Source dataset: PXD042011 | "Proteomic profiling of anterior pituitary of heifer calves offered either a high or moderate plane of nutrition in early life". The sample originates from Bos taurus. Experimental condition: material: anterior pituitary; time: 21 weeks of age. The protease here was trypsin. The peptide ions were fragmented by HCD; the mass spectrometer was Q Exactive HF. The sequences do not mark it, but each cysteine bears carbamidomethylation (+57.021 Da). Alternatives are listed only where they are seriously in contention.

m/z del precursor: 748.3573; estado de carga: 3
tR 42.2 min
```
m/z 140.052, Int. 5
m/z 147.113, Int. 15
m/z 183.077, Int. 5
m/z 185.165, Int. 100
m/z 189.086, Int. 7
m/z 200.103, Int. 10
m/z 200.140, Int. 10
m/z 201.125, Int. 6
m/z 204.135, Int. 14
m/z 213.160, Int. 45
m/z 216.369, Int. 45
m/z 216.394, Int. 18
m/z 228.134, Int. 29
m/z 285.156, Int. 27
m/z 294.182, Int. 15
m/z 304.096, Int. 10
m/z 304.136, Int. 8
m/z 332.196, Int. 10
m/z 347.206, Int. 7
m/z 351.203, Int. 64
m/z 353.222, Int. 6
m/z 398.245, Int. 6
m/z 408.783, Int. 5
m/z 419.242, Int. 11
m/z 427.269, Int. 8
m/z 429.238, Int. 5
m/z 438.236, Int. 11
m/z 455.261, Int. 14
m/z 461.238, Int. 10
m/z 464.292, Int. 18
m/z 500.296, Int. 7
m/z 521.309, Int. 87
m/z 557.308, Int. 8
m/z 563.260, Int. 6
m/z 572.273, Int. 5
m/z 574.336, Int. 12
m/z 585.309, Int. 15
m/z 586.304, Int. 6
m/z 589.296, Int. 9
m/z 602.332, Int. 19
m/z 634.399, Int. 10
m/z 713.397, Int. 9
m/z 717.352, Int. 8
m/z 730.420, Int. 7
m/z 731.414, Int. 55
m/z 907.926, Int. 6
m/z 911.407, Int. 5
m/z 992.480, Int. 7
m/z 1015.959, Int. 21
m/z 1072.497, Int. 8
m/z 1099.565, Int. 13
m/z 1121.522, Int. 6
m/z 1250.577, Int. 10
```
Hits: {"VLTDLDQAHEEFQQQEQGK": 0.99}
PTMs: none
Theoretical neutral mass: 2242.0502 Da
Intensity explained: 32%
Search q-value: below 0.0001
Protein match: RAS protein activator like 1 (RASAL1, A0A3Q1N802)
Protein positions: 811-829
Protein's organism: Bos taurus
Order not shown by the fragments: T3-D4, L5-H9, F12-Q13
Peak labels: 147.113: y1, 185.165: a2, 204.135: y2, 213.160: b2, 332.196: y3, 429.238: b4, 461.238: y4, 572.273: y5-17, 589.296: y5, 717.352: y6, 907.926: y15(2+), 992.480: y8, 1015.959: y17(2+), 1072.497: y18(2+), 1121.522: y9, 1250.577: y10